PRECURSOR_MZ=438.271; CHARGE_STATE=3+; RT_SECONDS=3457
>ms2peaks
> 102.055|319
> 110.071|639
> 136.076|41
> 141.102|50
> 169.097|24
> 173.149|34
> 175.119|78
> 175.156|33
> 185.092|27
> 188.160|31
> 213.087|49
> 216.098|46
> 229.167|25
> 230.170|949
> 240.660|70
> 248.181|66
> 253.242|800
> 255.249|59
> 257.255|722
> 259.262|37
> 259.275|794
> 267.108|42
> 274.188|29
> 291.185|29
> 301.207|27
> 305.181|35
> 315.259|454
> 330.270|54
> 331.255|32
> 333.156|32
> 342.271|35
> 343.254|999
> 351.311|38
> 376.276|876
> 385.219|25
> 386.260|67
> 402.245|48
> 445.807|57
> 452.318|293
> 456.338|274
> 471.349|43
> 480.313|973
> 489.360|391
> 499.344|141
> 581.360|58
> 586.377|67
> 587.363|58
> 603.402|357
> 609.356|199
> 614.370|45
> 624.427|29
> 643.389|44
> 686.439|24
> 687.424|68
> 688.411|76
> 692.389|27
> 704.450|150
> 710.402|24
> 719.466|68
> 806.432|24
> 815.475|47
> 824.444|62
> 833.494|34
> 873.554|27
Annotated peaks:
| m/z | ion |
|---|---|
| 376.276 | y1 |
| 489.360 | y2 |
| 603.402 | y3 |
| 704.450 | y4 |
| 833.494 | y5 |
| 343.254 | b1 |
| 480.313 | b2 |
| 240.660 | b2^2 |
| 609.356 | b3 |
| 305.181 | b3^2 |
| 710.402 | b4 |
| 824.444 | b5 |
| 471.349 | y2-H2O |
| 586.377 | y3-NH3 |
| 686.439 | y4-H2O |
| 687.424 | y4-NH3 |
| 815.475 | y5-H2O |
| 692.389 | b4-H2O |
| 806.432 | b5-H2O |
| 315.259 | a1 |
| 452.318 | a2 |
| 581.360 | a3 |
| 216.098 | int. TN |
| 267.108 | int. HE |
| 102.055 | immonium E |
| 110.071 | immonium H |
| 230.170 | tag ion |
Peptide call: (+229.16)-IHETNLK(+229.16) (confidence 98%)
Bonds covered: 6 of 6
Stretches of unproven order: none

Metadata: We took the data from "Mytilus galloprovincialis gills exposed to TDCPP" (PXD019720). This sample is of Mytilus galloprovincialis origin. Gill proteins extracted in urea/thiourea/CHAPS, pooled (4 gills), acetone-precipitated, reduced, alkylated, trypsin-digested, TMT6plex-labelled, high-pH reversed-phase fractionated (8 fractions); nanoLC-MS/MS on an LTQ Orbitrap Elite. Experimental condition: run type: fraction series; material: gills; mixed conditions: control, solvent control (acetone) and TDCPP 10 µg/L at 7 and 28 days; extract: high pH reversed-phase peptide fraction; fraction: fraction 7. Protein digestion was performed with trypsin. MS instrument: LTQ Orbitrap Elite.